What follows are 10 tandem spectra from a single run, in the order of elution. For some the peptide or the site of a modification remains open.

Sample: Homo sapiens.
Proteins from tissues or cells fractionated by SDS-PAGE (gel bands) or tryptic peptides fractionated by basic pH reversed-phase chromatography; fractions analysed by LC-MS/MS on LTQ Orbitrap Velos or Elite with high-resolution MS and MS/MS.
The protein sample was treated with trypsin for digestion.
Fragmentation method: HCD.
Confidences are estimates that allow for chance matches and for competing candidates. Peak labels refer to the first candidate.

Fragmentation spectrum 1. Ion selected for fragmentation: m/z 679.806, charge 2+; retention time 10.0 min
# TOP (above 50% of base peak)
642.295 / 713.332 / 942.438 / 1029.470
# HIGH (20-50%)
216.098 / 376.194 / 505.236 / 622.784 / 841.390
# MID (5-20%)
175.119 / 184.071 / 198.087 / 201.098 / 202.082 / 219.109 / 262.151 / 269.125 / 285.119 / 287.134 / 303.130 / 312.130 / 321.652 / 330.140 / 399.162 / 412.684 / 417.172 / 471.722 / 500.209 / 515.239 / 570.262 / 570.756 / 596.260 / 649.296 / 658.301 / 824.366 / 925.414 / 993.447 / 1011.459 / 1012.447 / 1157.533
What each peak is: 175.119 [y1], 262.151 [y2], 376.194 [y3], 505.236 [y4], 642.295 [y5], 713.332 [y6], 841.390 [y7], 942.438 [y8], 471.722 [y8++], 1029.470 [y9], 515.239 [y9++], 1157.533 [y10], 622.784 [y11++], 202.082 [b2], 330.140 [b3], 417.172 [b4], 824.366 [y7-NH3], 412.684 [y7-NH3++], 925.414 [y8-NH3], 1011.459 [y9-H2O], 1012.447 [y9-NH3], 570.262 [y10-H2O++], 570.756 [y10-NH3++], 184.071 [b2-H2O], 312.130 [b3-H2O], 399.162 [b4-H2O], 500.209 [b5-H2O], 198.087 [int SQ-H2O], 216.098 [int SQ], 285.119 [int SQS-H2O], 303.130 [int SQS]
Candidates:
1. [Carbamyl]-ASQSTQAHENSR - secure, 99%
PTMs: carbamylation on the N-terminus | From protein: Coronin-7 (CORO7, P57737)

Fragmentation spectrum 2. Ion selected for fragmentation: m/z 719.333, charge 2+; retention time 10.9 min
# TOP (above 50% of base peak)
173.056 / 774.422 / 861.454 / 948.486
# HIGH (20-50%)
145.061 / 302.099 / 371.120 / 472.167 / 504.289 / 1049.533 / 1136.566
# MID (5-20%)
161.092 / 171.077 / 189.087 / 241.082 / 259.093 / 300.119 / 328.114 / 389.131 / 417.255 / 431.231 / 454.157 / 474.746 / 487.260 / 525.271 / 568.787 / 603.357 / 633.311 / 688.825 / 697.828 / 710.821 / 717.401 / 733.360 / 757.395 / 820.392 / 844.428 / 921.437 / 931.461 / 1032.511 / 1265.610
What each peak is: 417.255 [y3], 504.289 [y4], 603.357 [y5], 717.401 [y6], 774.422 [y7], 861.454 [y8], 431.231 [y8++], 948.486 [y9], 474.746 [y9++], 1049.533 [y10], 525.271 [y10++], 1136.566 [y11], 568.787 [y11++], 1265.610 [y12], 633.311 [y12++], 173.056 [b1], 302.099 [b2], 389.131 [b3], 487.260 [y4-NH3], 757.395 [y7-NH3], 844.428 [y8-NH3], 931.461 [y9-NH3], 1032.511 [y10-NH3], 371.120 [b3-H2O], 472.167 [b4-H2O], 145.061 [a1], 710.821 [precursor-NH3++], 161.092 [int ST-CO], 171.077 [int ST-H2O], 189.087 [int ST]
Candidates:
1. [Carbamyl]-EESTSSGNVSNRK - secure, 99%
PTMs: carbamylation on the N-terminus | From protein: Transcription elongation factor A protein 1 (TCEA1, P23193)

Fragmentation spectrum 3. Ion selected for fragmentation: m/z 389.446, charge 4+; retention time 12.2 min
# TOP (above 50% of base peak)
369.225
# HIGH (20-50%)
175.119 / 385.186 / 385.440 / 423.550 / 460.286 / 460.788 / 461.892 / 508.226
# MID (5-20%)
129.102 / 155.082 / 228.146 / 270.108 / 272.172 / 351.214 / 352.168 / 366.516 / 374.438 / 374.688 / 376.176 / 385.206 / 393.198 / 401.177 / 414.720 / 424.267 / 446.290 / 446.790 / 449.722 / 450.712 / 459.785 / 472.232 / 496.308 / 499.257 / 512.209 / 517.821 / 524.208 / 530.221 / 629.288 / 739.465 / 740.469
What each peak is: 175.119 [y1], 272.172 [y2], 369.225 [y3], 385.206 [y6++], 449.722 [y7++], 499.257 [y8++], 423.550 [y10+++], 461.892 [y11+++], 351.214 [y3-H2O], 270.108 [b2-NH3], 385.186 [precursor-NH3++++], 401.177 [int ERD], 530.221 [int EERD], 385.440 [precursor-NH3++++ M+1]
Candidates:
1. [Carbamyl]-KDDRVEERDPPR - secure, 99%
PTMs: carbamylation on the N-terminus | From protein: Eukaryotic translation initiation factor 3 subunit A (EIF3A, Q14152)

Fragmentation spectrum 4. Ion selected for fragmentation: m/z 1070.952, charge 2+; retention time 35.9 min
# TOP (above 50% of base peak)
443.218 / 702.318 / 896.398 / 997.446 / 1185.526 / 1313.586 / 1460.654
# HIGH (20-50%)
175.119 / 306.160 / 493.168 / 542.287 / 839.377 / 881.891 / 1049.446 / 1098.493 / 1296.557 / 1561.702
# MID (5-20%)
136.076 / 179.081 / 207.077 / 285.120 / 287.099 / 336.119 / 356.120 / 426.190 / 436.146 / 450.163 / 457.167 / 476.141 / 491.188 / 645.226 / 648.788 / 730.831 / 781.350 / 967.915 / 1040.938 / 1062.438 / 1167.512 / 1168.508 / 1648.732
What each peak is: 175.119 [y1], 306.160 [y2], 443.218 [y3], 542.287 [y4], 702.318 [y5], 839.377 [y6], 896.398 [y7], 997.446 [y8], 1098.493 [y9], 1185.526 [y10], 1313.586 [y11], 1460.654 [y12], 730.831 [y12++], 1561.702 [y13], 781.350 [y13++], 1648.732 [y14], 881.891 [y16++], 967.915 [y18++], 207.077 [b1], 436.146 [b4], 493.168 [b5], 426.190 [y3-NH3], 1167.512 [y10-H2O], 1168.508 [y10-NH3], 1296.557 [y11-NH3], 648.788 [y11-NH3++], 179.081 [a1], 1062.438 [precursor-NH3++], 287.099 [int GDGG], 136.076 [immonium Y]
Candidates:
1. [Carbamyl]-YGDGGSTFQSTTGHC[Carbamidomethyl]VHMR - secure, 99%
PTMs: carbamylation on the N-terminus and carbamidomethylation on C15 | From protein: Heterogeneous nuclear ribonucleoprotein H (HNRNPH1, P31943)

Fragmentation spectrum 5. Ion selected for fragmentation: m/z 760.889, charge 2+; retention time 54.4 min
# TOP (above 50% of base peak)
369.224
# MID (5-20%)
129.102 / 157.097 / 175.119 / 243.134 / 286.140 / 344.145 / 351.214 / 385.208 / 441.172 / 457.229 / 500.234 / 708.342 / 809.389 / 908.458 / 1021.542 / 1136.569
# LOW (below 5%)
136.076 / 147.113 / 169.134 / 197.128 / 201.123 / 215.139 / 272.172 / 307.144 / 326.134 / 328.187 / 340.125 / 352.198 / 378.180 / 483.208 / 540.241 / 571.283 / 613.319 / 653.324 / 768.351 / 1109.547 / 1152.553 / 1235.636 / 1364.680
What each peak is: 175.119 [y1], 272.172 [y2], 369.224 [y3], 571.283 [y5], 708.342 [y6], 809.389 [y7], 908.458 [y8], 1021.542 [y9], 1136.569 [y10], 1235.636 [y11], 1364.680 [y12], 157.097 [b1], 286.140 [b2], 385.208 [b3], 500.234 [b4], 613.319 [b5], 1152.553 [b10], 351.214 [y3-H2O], 352.198 [y3-NH3], 129.102 [a1], 201.123 [int VT], 326.134 [int EVD-H2O], 328.187 [int VDL], 340.125 [int HSD], 344.145 [int EVD], 441.172 [int THSD], 457.229 [int EVDL]
Candidates:
1. [Carbamyl]-IEVDLVTHSDPPR - secure, 99%
PTMs: carbamylation on the N-terminus | From protein: Nuclear factor NF-kappa-B p100 subunit (NFKB2, Q00653)

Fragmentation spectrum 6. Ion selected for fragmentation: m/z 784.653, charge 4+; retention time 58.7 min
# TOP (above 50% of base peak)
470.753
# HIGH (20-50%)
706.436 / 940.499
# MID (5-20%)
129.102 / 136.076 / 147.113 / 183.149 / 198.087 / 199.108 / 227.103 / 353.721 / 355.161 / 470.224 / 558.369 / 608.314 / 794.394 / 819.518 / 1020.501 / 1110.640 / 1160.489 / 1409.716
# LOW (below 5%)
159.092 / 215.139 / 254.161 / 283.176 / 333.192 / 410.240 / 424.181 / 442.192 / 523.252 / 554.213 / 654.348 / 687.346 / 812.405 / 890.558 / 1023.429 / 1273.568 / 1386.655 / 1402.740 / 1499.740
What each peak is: 147.113 [y1], 333.192 [y2], 687.346 [y5], 940.499 [y7], 470.753 [y7++], 1409.716 [y12], 129.102 [a1], 199.108 [int PT], 227.103 [int PE], 254.161 [int PR], 355.161 [int PEQ], 442.192 [int PEQS], 470.224 [int PTGVD], 608.314 [int PRPEQ], 654.348 [int PEQSVL], 794.394 [int PRPEQW], 159.092 [immonium W]
Candidates:
1. [Carbamyl]-IPEQSVLLLHAC[Carbamidomethyl]AHNPTGVDPRPEQWK - uncertain, 60%
2. none of these - uncertain, 40%

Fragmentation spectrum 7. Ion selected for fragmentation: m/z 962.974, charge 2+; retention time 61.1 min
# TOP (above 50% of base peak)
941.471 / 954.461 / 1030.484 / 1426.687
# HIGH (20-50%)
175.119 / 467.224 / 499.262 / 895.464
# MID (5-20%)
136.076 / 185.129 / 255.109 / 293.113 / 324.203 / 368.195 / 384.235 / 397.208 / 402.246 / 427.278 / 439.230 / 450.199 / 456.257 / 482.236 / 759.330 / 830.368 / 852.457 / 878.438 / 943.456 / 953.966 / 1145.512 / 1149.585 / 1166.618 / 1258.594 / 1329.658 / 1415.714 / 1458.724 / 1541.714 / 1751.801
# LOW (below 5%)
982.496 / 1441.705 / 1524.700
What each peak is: 175.119 [y1], 467.224 [y3], 759.330 [y5], 830.368 [y6], 943.456 [y7], 1030.484 [y8], 1145.512 [y9], 1258.594 [y10], 1426.687 [y12], 1541.714 [y13], 384.235 [b3], 499.262 [b4], 895.464 [b8], 982.496 [b9], 1166.618 [b11], 1458.724 [b13], 450.199 [y3-NH3], 1524.700 [y13-NH3], 482.236 [b4-NH3], 878.438 [b8-NH3], 439.230 [b8-H2O++], 1149.585 [b11-NH3], 1441.705 [b13-NH3], 953.966 [precursor-H2O++], 954.461 [precursor-NH3++], 185.129 [int AL], 293.113 [int YE], 397.208 [int DPAL], 136.076 [immonium Y]
Candidates:
1. [Carbamyl]-ALRDPALDSLAYEYER - secure, 99%
PTMs: carbamylation on the N-terminus | From protein: Tumor necrosis factor receptor type 1-associated DEATH domain protein (TRADD, Q15628)

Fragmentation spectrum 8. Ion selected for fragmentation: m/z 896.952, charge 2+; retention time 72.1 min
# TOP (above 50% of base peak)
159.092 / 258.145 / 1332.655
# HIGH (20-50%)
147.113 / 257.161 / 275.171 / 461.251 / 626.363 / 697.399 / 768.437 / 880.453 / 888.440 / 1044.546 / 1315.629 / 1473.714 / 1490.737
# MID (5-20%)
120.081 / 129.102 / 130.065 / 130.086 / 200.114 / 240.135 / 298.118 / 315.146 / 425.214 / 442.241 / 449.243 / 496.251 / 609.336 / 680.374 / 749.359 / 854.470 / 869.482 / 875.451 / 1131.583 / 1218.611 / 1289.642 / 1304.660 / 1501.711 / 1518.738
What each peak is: 147.113 [y1], 275.171 [y2], 461.251 [y3], 749.359 [y6], 200.114 [b1], 442.241 [b3], 626.363 [b5], 697.399 [b6], 768.437 [b7], 449.243 [b8++], 1044.546 [b9], 1131.583 [b10], 1218.611 [b11], 1332.655 [b12], 1518.738 [b13], 129.102 [y1-H2O], 130.086 [y1-NH3], 257.161 [y2-H2O], 258.145 [y2-NH3], 425.214 [b3-NH3], 496.251 [b4-NH3], 609.336 [b5-NH3], 680.374 [b6-NH3], 880.453 [b8-NH3], 1315.629 [b12-NH3], 1501.711 [b13-NH3], 1304.660 [a12], 1490.737 [a13], 888.440 [precursor-NH3++], 315.146 [int WQ], 120.081 [immonium F], 159.092 [immonium W]
Candidates:
1. [Carbamyl]-RLEALAAEFSSNWQK - secure, 99%
PTMs: carbamylation on the N-terminus | From protein: SUN domain-containing protein 2 (SUN2, Q9UH99)

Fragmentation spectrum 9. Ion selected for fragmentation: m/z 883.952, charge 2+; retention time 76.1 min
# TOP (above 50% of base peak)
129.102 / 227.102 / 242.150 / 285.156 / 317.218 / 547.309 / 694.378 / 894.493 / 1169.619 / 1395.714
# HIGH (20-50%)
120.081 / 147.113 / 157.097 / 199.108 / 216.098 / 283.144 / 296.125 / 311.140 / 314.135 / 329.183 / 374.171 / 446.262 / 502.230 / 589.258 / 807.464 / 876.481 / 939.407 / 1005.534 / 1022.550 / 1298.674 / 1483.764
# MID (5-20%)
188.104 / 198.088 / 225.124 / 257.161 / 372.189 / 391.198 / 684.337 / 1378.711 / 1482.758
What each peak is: 147.113 [y1], 317.218 [y3], 446.262 [y4], 547.309 [y5], 694.378 [y6], 807.464 [y7], 894.493 [y8], 1022.550 [y9], 1169.619 [y10], 1298.674 [y11], 1395.714 [y12], 1482.758 [y13], 157.097 [b1], 285.156 [b2], 372.189 [b3], 876.481 [y8-H2O], 1005.534 [y9-NH3], 129.102 [a1], 257.161 [a2], 188.104 [int QS-CO], 198.088 [int QS-H2O], 199.108 [int PE-CO], 216.098 [int QS], 227.102 [int PE], 296.125 [int SPE-H2O], 314.135 [int SPE], 329.183 [int QSL], 374.171 [int PEF], 502.230 [int PEFQ], 589.258 [int PEFQS], 120.081 [immonium F], 1483.764 [y13 M+1]
Candidates:
1. [Carbamyl]-LQSPEFQSLFTEGLK - secure, 99%
PTMs: carbamylation on the N-terminus | From protein: CCA tRNA nucleotidyltransferase 1, mitochondrial (TRNT1, Q96Q11)

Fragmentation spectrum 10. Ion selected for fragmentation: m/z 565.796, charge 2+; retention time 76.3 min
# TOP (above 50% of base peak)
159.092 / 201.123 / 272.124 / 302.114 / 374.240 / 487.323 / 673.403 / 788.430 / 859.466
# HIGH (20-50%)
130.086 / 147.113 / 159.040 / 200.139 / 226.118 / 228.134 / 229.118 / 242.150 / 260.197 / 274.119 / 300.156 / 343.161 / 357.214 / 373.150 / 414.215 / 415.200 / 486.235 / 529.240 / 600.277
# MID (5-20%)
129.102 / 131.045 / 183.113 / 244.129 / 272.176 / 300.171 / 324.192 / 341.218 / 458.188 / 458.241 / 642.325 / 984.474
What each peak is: 147.113 [y1], 260.197 [y2], 374.240 [y3], 487.323 [y4], 673.403 [y5], 788.430 [y6], 859.466 [y7], 159.040 [b1], 272.124 [b2], 343.161 [b3], 458.188 [b4], 984.474 [b8], 129.102 [y1-H2O], 130.086 [y1-NH3], 357.214 [y3-NH3], 131.045 [a1], 244.129 [a2], 200.139 [int LN-CO], 228.134 [int LN], 272.176 [int WL-CO], 274.119 [int DW-CO], 300.156 [int LAD], 300.171 [int WL], 302.114 [int DW], 341.218 [int LNI], 373.150 [int ADW], 414.215 [int WLN], 415.200 [int DWL], 486.235 [int LADW], 529.240 [int DWLN], 159.092 [immonium W]
Candidates:
1. [Carbamyl]-DLADWLNIK - secure, 99%
PTMs: carbamylation on the N-terminus | From protein: Activating signal cointegrator 1 complex subunit 3 (ASCC3, Q8N3C0)